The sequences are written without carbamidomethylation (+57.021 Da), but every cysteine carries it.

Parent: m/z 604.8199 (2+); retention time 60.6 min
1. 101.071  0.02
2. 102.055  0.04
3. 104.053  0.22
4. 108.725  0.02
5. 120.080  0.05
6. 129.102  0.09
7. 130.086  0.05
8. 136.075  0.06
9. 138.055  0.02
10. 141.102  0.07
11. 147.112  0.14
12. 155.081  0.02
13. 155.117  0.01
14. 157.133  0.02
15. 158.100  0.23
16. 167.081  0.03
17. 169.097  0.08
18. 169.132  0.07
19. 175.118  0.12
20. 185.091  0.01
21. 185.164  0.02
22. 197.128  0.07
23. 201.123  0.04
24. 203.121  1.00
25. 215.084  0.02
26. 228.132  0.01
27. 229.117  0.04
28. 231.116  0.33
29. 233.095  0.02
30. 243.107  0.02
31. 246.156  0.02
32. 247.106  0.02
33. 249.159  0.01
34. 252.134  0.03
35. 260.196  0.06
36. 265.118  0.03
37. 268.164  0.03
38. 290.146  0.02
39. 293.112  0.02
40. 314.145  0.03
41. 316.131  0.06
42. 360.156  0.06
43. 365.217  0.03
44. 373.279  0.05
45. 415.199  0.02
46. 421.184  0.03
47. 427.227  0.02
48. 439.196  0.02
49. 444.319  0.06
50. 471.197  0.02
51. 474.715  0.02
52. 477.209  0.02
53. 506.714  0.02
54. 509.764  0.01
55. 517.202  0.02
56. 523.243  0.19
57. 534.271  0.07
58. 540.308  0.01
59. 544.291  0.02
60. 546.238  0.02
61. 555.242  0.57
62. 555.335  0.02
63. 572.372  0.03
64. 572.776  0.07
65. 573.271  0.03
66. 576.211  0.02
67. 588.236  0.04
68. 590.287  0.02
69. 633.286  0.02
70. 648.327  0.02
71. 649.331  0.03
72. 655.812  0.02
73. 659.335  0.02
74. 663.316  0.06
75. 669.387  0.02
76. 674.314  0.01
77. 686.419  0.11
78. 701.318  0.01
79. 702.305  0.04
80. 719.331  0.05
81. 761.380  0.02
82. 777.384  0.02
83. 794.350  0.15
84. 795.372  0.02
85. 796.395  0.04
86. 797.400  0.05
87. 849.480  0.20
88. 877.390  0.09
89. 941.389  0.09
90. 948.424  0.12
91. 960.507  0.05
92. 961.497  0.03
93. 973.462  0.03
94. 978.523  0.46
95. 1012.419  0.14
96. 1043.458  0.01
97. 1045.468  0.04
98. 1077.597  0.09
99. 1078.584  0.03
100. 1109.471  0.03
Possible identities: {"MVEYNQALIK": "very strong"}
Mods: none; Monoisotopic mass: 1207.6271 Da; Precursor error: -1.5 ppm; Source protein: magnesium-protoporphyrin IX monomethyl ester (oxidative) cyclase (AXG93_3884s1390, A0A176WAM2); Protein positions: 355-364; Protein's organism: Marchantia polymorpha; Precursor neutral mass: 1207.625 Da; Order taken from the database: none
Annotation:
immonium Q 101.071
immonium E 102.055
immonium M 104.053
y1-H2O 129.102
y1-NH3 130.086
immonium Y 136.075
y1 147.112
internal-VE-CO 201.123
a2 203.121
internal-VE 229.117
b2 231.116
internal-NQ 243.107
y2 260.196
internal-EY-CO 265.118
internal-EY 293.112
internal-NQA 314.145
b3 360.156
y3 373.279
internal-NQAL 427.227
y4 444.319
internal-YNQA 477.209
y5 572.372
y6-NH3 669.387
y6 686.419
y7 849.480
y8-H2O 960.507
y8-NH3 961.497
y8 978.523
y9 1077.597

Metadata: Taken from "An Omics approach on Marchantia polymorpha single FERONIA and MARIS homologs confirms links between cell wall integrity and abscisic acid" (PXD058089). Biological source: Marchantia polymorpha. The sample: run type: fraction series; material: thallus with rhizoids; pooled conditions: Tak-1, Tak-2, Mpfer-1, Mpmri-1; extract: strong cation exchange fractionation; fraction: SCX fraction 6. Proteins were cut into peptides with trypsin. MS/MS on Q Exactive Plus, fragmentation by HCD.